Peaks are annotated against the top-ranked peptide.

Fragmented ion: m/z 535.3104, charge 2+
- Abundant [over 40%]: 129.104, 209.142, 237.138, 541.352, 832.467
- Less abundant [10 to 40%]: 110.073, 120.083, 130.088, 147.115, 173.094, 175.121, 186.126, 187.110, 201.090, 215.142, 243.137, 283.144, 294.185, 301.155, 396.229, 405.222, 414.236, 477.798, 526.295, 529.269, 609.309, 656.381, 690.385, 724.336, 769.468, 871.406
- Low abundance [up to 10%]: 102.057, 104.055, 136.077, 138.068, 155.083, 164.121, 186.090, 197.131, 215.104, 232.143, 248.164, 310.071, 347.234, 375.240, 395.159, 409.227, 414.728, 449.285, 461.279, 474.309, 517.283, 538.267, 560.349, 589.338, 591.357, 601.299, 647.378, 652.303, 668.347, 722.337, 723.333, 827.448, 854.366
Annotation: 175.121 is y1; 232.143 is y2; 541.352 is y5; 656.381 is y6; 769.468 is y7; 449.285 is y8++; 477.798 is y9++; 301.155 is b3; 414.236 is b4; 529.269 is b5; 283.144 is b3-H2O; 396.229 is b4-H2O
Likeliest peptide: DGKLDPVIGR - 99%
PTMs: none
Calculated monoisotopic mass: 1068.5928 Da
Error: +12.6 ppm

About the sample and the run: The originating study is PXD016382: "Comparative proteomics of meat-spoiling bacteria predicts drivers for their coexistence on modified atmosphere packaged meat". Recorded for this sample: material: bacterial cells; medium: meat simulation medium; time: exponential growth phase. The protein sample was treated with trypsin for digestion. Acquisition: HCD on Q Exactive HF-X.